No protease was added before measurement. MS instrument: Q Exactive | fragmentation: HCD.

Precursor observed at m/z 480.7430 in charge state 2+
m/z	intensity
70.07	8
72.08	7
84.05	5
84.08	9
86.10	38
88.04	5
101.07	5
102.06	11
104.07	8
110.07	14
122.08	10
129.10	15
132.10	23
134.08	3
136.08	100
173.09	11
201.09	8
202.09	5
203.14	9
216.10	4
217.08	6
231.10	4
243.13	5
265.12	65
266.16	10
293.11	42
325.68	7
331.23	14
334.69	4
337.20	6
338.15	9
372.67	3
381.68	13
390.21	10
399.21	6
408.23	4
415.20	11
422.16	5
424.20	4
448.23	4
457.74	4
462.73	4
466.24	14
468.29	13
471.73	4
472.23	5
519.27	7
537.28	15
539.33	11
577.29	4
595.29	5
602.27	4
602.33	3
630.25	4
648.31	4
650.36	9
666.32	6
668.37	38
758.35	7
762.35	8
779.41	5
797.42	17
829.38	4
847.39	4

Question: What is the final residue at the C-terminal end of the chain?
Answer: It is leucine or isoleucine (L/I).

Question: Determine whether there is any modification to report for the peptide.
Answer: Modifications to report: none.

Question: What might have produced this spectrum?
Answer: YEEAHKAL
Match confidence: secure
Runners-up: none in contention

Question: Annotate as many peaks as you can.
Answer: 132.10 [y1], 203.14 [y2], 331.23 [y3], 468.29 [y4], 539.33 [y5], 668.37 [y6], 334.69 [y6²⁺], 797.42 [y7], 399.21 [y7²⁺], 293.11 [b2], 422.16 [b3], 630.25 [b5], 758.35 [b6], 829.38 [b7], 415.20 [b7²⁺], 650.36 [y6-H2O], 325.68 [y6-H2O²⁺], 779.41 [y7-H2O], 390.21 [y7-H2O²⁺], 265.12 [a2], 472.23 [precursor-NH3²⁺], 173.09 [int. EA-CO], 201.09 [int. EA], 266.16 [int. HK], 337.20 [int. AHK], 338.15 [int. EAH], 408.23 [int. AHKA], 466.24 [int. EAHK], 84.05 [Imm-E-H2O], 84.08 [Imm-K-NH3], 86.10 [Imm-L/I], 102.06 [Imm-E], 110.07 [Imm-H], 136.08 [Imm-Y]